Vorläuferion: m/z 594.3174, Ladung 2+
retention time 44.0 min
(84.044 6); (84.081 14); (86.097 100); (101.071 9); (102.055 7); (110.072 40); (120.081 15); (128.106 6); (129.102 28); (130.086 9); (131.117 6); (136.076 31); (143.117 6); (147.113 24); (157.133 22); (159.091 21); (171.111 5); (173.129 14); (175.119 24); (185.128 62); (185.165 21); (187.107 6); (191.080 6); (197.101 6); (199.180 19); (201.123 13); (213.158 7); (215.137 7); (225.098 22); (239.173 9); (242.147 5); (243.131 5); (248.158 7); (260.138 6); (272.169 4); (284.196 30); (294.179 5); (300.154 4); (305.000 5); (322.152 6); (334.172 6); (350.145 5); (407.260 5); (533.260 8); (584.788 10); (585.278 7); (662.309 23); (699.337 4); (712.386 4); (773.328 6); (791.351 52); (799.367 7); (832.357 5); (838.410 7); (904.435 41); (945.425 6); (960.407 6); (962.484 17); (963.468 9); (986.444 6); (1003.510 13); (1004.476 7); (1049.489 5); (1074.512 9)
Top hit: LAVIEEETQR
Confidence: 99%
Molecular formula: C50H86N14O19 | Theoretical neutral mass: 1186.6194 Da | Mass error: +0.7 ppm | Share of listed intensity explained: 49% | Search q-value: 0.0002 | Order not shown by the fragments: L1-A2, E6-Q9
Explained peaks: 86.097: imm(L/I), 185.128: b2, 791.351: y6, 904.435: y7, 284.196: b3, 175.119: y1, 662.309: y5, 157.133: a2, 185.165: internal VI-CO, 1003.510: y8, 101.071: imm(Q), 213.158: internal VI, 102.055: imm(E), 215.137: internal IE-CO, 84.044: imm(E-H2O), 143.117: internal AV-CO, 243.131: internal IE, 171.111: internal AV

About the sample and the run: The enzyme used for digestion was trypsin. Instrument = Q Exactive HF-X; fragmentation = HCD.